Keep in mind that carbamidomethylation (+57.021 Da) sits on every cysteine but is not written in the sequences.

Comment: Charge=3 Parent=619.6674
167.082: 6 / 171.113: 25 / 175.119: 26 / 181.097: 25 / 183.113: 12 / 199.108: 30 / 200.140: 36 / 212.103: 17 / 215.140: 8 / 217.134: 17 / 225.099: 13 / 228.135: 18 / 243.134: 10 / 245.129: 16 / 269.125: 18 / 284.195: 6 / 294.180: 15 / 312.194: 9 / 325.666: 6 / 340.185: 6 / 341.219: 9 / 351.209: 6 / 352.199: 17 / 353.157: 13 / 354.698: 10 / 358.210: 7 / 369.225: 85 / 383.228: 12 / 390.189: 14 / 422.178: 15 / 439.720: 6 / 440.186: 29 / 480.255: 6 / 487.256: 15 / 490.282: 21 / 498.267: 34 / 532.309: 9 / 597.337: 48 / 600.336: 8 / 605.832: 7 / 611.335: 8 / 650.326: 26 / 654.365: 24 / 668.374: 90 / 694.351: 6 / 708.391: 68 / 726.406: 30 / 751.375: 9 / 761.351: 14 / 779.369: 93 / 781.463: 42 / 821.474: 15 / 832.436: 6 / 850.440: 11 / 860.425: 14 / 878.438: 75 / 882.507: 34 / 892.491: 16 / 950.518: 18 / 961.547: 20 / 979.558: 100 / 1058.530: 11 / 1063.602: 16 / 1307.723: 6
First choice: SHGASPLEVPTIAVEPPR
Assignment confidence: near certain
Modifications: none
Formula: C82H133N23O26
Precursor mass error: +0.6 ppm
Intensity explained: 71%
Bond coverage: 14 of 17
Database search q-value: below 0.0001
Observed mass: 1855.980 Da
Order not shown by the fragments: S1-H2, G3-A4
Ion assignments:
m/z 171.113: int(AV)
m/z 175.119: y1
m/z 181.097: int(PT-H2O)
m/z 199.108: int(PT)
m/z 215.140: int(TI)
m/z 225.099: b2
m/z 243.134: int(LE)
m/z 269.125: b6^2
m/z 284.195: int(IAV)
m/z 294.180: int(PTI-H2O)
m/z 312.194: int(PTI)
m/z 325.666: b7^2
m/z 340.185: int(PLE)
m/z 352.199: y3-NH3
m/z 353.157: b4
m/z 369.225: y3
m/z 383.228: int(PTIA)
m/z 390.189: b8^2
m/z 422.178: b5-H2O
m/z 439.720: b9^2
m/z 440.186: b5
m/z 480.255: y4-H2O
m/z 490.282: y9^2
m/z 498.267: y4
m/z 597.337: y5
m/z 650.326: b7
m/z 668.374: y6
m/z 751.375: a8
m/z 779.369: b8
m/z 781.463: y7
m/z 850.440: a9
m/z 860.425: b9-H2O
m/z 878.438: b9
m/z 882.507: y8
m/z 961.547: y9-H2O
m/z 979.558: y9
m/z 1058.530: b11-H2O

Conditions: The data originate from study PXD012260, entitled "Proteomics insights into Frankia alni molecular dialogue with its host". The biological source of the sample is Frankia alni ACN14a. Digest: trypsin. Run on Q Exactive.